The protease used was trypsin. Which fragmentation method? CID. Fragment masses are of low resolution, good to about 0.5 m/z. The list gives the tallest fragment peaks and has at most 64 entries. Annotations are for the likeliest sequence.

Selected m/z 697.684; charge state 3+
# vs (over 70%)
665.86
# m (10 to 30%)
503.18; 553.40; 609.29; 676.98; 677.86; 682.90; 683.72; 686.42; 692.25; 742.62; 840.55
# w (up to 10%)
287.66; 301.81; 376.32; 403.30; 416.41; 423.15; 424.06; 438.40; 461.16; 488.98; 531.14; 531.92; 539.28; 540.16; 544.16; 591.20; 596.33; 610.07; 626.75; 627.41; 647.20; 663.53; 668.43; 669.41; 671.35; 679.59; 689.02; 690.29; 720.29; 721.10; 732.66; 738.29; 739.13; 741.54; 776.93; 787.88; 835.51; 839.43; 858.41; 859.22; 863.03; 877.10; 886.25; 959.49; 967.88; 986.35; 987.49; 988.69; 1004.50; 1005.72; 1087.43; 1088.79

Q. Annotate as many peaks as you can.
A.
423.15: y3 +TFR
609.29: y4 +W
738.29: y5 +E
839.43: y6 +T
1087.43: y8 +TF
1004.50: b7
503.18: b7^2
553.40: b8^2 +T
626.75: b9^2 +F
591.20: y4-H2O
720.29: y5-H2O
858.41: b6-NH3

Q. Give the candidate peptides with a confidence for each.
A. [TMT6plex]-RSETTAETFTEWTFR - high